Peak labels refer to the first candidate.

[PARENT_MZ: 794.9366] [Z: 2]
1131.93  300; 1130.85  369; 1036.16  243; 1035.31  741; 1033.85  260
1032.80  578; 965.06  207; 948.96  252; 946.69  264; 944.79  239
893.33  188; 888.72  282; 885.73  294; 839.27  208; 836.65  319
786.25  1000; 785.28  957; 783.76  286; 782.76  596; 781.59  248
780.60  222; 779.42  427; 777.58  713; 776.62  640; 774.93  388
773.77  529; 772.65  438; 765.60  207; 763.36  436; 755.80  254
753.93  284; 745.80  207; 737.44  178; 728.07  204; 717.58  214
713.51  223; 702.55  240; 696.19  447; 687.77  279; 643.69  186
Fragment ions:
m/z 643.69: y6
m/z 772.65: y7
m/z 885.73: y8
m/z 1032.80: y9
m/z 696.19: y13++
m/z 745.80: y14++
m/z 946.69: b9
m/z 1130.85: b11
m/z 786.25: parent-H2O++
m/z 1033.85: y9 13C
Potential peptides:
1. VVDSGVM(ox)LEAIQLAK: near certain, 99%
Mods: oxidation on M7; Chemical formula: C69H121N17O23S; Theoretical neutral mass: 1587.8542 Da; Precursor error: +2.8 ppm; Backbone bonds with an ion: 7 of 14; Measured neutral mass: 1587.859 Da

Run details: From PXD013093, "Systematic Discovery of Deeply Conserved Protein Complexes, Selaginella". Sample source (organism): Selaginella moellendorffii. Sample details: run type: fraction series; material: green tissue; extract: native protein extract, size exclusion chromatography; fraction: SEC fraction 06. Protease: trypsin. The instrument in this experiment was Orbitrap Fusion Lumos. Fragment masses are of low resolution, good to about 0.5 m/z.